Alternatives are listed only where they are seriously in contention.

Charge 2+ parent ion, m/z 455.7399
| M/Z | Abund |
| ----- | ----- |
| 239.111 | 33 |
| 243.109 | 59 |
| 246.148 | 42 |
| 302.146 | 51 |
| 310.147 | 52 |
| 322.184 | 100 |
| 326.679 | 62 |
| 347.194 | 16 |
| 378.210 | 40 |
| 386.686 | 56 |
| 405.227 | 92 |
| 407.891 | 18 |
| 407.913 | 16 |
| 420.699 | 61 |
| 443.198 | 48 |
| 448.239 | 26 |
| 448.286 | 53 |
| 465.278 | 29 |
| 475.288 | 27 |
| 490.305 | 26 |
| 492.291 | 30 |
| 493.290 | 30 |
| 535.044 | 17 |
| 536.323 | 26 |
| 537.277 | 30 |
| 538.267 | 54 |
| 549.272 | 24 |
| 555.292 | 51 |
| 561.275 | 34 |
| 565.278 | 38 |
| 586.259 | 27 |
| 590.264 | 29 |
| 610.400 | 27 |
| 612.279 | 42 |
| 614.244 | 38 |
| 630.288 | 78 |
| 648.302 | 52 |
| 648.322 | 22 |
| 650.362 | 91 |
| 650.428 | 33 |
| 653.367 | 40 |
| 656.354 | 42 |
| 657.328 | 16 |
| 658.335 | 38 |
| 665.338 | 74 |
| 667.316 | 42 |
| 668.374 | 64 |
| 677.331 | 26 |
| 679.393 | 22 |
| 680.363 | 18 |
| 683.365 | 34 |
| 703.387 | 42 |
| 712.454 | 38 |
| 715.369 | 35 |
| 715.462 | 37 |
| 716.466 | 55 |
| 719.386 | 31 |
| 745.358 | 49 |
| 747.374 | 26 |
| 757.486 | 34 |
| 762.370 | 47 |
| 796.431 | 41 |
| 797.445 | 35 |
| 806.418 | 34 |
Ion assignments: 246.148 -> y2; 347.194 -> y3; 555.292 -> y5; 668.374 -> y6; 796.431 -> y7; 243.109 -> b2; 665.338 -> b6; 537.277 -> y5-H2O; 538.267 -> y5-NH3; 650.362 -> y6-H2O; 648.302 -> b6-NH3
Best match: NQLAHTLN
Conf.: confident, 98%
Other candidates: none found
Elemental formula: C38H63N13O13
Precursor mass error: -1.7 ppm
Share of listed intensity explained: 22%
Backbone bonds with an ion: 5 of 7
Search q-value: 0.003
Order taken from the database: A4-H5, L7-N8

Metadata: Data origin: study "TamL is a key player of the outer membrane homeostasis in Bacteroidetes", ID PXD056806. Sample species: Flavobacterium johnsoniae. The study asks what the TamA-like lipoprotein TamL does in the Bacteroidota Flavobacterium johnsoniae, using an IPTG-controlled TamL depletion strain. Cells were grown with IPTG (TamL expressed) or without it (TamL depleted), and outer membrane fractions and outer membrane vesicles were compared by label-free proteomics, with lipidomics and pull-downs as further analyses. Recorded for this sample: medium: CYE medium. The proteins were cleaved with trypsin. Acquisition instrument: timsTOF Pro.